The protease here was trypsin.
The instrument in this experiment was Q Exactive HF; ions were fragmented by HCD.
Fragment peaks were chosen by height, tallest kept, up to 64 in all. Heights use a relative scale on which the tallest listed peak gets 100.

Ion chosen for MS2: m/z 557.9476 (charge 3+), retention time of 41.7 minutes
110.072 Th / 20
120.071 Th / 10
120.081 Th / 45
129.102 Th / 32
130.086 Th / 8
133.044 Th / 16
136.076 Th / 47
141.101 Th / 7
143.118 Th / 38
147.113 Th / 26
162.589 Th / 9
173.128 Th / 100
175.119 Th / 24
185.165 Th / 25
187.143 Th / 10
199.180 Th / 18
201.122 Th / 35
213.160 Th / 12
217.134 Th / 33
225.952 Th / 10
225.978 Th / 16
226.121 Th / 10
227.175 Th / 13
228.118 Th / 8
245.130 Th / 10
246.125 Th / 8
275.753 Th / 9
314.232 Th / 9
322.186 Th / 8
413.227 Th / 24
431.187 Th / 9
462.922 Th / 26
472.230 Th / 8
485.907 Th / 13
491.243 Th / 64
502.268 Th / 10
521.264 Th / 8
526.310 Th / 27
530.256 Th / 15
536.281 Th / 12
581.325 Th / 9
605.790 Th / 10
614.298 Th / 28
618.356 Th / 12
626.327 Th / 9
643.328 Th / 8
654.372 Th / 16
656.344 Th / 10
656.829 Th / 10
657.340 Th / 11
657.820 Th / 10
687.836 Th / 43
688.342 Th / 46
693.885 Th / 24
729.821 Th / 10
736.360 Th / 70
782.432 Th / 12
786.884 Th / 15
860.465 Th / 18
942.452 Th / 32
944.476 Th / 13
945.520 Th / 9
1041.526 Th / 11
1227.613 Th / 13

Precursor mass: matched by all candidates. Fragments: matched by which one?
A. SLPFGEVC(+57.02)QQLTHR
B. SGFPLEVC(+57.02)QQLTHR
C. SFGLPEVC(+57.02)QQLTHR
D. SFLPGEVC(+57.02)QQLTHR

A (SLPFGEVC(+57.02)QQLTHR). Matches (b and y ions) = 14 for A, 9 for B, 9 for C and 11 for D.

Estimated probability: 99%
Fragment matches: 110.072 Imm-H, 120.081 Imm-F, 133.044 Imm-C(cam), 173.128 a2, 175.119 y1, 201.122 b2, 217.134 int PF-CO, 245.130 int PF, 413.227 y3, 491.243 y12+++, 502.268 b5, 521.264 y8++, 526.310 y4, 605.790 y10-NH3++, 614.298 y10++, 654.372 y5, 687.836 y11++, 688.342 y11++ 13C, 736.360 y12++, 782.432 y6, 942.452 y7, 1041.526 y8, 1227.613 y10